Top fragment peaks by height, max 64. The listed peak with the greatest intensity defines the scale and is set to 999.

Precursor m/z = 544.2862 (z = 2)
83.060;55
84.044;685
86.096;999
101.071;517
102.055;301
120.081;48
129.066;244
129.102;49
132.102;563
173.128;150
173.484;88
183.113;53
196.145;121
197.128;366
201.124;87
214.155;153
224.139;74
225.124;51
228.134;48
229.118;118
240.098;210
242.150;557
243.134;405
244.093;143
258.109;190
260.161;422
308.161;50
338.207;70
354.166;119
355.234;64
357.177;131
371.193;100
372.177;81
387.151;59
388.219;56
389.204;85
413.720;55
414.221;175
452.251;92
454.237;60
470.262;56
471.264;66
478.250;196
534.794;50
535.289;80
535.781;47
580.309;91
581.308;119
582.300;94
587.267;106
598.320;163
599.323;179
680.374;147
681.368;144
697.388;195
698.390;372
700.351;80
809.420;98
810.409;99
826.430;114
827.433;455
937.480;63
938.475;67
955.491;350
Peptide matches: {"EQESIIQQL": "85%", "SIQEELQQL": "5%"}
Mods: none
Calculated monoisotopic mass: 1086.5557 Da
Explained intensity: 41%
Backbone bonds with an ion: 6 of 8
Residues whose order the peaks leave open: E1-Q2, S4-I5
Interpreted peaks (top candidate):
132.10,y1
260.16,y2
388.22,y3
258.11,b2
387.15,b3
587.27,b5
700.35,b6
243.13,y2-NH3
371.19,y3-NH3
240.10,b2-H2O
102.06,a1
84.04,immonium E-H2O
86.10,immonium L/I
101.07,immonium Q
Probably mixed in: QLLDQVEQI (2+), giving b2 242.15, b3 355.23, y3 389.20, b4 470.26, b5 598.32, b6 697.39, b7 826.43

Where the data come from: Derived from Homo sapiens. Prep note: protease digestion skipped. Instrument used: Orbitrap Fusion. Fragmentation used: HCD.